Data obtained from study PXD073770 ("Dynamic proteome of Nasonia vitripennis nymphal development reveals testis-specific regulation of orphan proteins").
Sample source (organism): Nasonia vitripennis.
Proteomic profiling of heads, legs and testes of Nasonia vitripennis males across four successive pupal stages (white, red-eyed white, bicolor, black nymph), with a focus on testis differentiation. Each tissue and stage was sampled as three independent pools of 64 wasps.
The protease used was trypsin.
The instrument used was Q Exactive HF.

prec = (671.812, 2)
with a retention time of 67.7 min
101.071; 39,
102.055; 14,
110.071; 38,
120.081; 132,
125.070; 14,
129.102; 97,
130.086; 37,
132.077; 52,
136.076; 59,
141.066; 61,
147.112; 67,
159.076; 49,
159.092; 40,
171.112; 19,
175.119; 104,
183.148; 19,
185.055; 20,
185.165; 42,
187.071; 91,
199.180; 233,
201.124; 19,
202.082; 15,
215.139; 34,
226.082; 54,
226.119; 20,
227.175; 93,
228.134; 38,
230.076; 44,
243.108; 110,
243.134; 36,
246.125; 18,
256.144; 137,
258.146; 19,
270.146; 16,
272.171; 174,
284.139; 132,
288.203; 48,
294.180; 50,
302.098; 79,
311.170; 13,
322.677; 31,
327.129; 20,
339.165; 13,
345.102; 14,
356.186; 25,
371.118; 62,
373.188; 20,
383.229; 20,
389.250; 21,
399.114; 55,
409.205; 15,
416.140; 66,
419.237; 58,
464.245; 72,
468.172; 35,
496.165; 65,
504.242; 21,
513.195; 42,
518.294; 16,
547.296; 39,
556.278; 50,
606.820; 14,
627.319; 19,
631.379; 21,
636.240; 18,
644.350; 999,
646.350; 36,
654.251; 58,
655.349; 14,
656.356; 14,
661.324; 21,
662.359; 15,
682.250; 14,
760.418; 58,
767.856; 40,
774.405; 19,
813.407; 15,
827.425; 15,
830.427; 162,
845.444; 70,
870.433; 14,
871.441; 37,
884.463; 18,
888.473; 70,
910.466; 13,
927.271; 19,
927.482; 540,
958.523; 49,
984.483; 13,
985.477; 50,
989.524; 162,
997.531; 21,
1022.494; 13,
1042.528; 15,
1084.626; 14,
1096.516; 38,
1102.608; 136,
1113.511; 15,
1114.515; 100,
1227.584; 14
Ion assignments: 101.071 [imm Q] | 120.081 [imm F] | 159.076 [a2] | 159.092 [imm W] | 175.119 [y1] | 187.071 [b2] | 202.082 [int DN-28] | 226.119 [int PQ] | 230.076 [int DN] | 256.144 [int PW-28] | 272.171 [y2] | 284.139 [int PW] | 302.098 [b3] | 322.677 [y5^2+] | 327.129 [int DNP] | 345.102 [int DDN] | 373.188 [int PQF] | 399.114 [b4-17] | 416.140 [b4] | 419.237 [y3] | 464.245 [y7^2+] | 496.165 [b5-17] | 513.195 [b5] | 547.296 [y4] | 627.319 [y5-17] | 644.350 [y5] | 682.250 [b6-17] | 813.407 [y6-17] | 830.427 [y6] | 927.482 [y7]
Ranked matches: {"ADDNPWPQFPR": "99%"}
Formula: C61H83N17O18; Precursor neutral mass: 1341.609 Da; Residues the ladder does not order: A1-D2
Probable co-eluting peptide: ILENSQVFDFK (2+), giving 147.112 [y1] | 227.175 [b2] | 294.180 [y2] | 409.205 [y3] | 556.278 [y4] | 870.433 [y7] | 984.483 [y8] | 1113.511 [y9]